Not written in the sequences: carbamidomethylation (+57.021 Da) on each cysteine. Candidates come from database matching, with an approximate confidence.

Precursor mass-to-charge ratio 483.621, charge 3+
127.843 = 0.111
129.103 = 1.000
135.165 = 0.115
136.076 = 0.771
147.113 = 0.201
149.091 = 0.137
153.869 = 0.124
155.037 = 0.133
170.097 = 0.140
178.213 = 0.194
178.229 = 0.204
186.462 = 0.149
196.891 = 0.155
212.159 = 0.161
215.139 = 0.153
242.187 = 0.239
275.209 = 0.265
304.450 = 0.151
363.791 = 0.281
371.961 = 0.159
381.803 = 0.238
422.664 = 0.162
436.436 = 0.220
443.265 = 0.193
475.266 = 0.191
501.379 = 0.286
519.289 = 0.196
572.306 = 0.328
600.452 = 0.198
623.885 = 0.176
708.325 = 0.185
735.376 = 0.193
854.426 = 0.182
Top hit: KISNEYNVILKK
Confidence: 0.99
Modified residues: none; Chemical formula: C66H113N17O19; Calculated monoisotopic mass: 1447.8399 Da; Explained intensity: 48%; Bonds covered: 8 of 11; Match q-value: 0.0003; Source protein: Dynein beta chain, putative (PBANKA_1329200, A0A509ANT6); Protein positions: 4358-4369; Neutral mass: 1447.841 Da; Residues whose order the peaks leave open: K1-I2, S3-N4
Fragment annotation:
  147.11 y1
  275.21 y2
  501.38 y4
  600.45 y5
  242.19 b2
  443.27 b4
  572.31 b5
  735.38 b6
  129.10 y1-H2O
  136.08 immonium Y

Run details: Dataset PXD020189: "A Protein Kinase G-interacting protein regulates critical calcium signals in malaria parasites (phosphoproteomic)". The analysed material came from Plasmodium berghei ANKA. Conditions of this sample: strain: ANKA. The digest was prepared with trypsin. Instrument: Orbitrap Fusion Lumos.